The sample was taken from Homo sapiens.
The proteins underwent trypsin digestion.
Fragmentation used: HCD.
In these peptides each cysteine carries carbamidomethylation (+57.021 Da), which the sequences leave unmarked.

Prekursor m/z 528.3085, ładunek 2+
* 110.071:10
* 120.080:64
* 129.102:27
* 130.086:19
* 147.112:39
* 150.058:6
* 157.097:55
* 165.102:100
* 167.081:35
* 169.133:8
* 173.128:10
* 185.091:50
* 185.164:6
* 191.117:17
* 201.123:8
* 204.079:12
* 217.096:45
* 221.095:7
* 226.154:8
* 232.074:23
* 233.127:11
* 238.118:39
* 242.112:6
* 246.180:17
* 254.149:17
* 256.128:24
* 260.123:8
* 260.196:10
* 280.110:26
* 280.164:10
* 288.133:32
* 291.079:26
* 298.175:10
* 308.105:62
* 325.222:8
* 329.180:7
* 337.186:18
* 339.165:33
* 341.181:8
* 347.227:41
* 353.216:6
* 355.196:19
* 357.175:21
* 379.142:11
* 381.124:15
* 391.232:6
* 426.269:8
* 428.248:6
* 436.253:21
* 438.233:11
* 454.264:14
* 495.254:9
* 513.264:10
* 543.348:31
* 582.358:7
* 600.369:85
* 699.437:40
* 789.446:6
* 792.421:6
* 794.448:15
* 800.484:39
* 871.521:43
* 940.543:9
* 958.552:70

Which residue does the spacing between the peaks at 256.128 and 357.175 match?
Difference 101.047, in line with threonine (T) (residue mass 101.048).

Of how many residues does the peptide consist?
The peptide is 11 residues long.

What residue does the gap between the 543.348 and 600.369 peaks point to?
Gap of 57.021 observed, consistent with residue mass 57.021 for glycine (G).

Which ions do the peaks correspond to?
129.102 = y(1)-H2O, 130.086 = y(1)-NH3, 147.112 = y(1), 157.097 = a(2), 167.081 = b(2)-H2O, 173.128 = int(TV-CO), 185.091 = b(2), 201.123 = int(TV), 238.118 = b(3)-H2O, 242.112 = int(SAT-H2O), 246.180 = y(2), 254.149 = int(VGP), 256.128 = b(3), 260.123 = int(SAT), 280.164 = int(PVT-H2O), 298.175 = int(PVT), 329.180 = a(4), 339.165 = b(4)-H2O, 347.227 = y(3), 353.216 = int(VGPV), 355.196 = int(TVGP), 357.175 = b(4), 438.233 = b(5)-H2O, 495.254 = b(6)-H2O, 513.264 = b(6), 543.348 = y(5), 582.358 = y(6)-H2O, 600.369 = y(6), 699.437 = y(7), 792.421 = b(9)-H2O, 800.484 = y(8), 871.521 = y(9), 940.543 = y(10)-H2O, 958.552 = y(10)

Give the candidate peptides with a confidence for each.
PSATVGPVTVK [0.99]

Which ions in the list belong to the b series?
b2, b3, b4 and b6.

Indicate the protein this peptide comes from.
Titin (TTN, Q8WZ42), residues 17029 to 17039.

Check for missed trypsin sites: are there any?
No.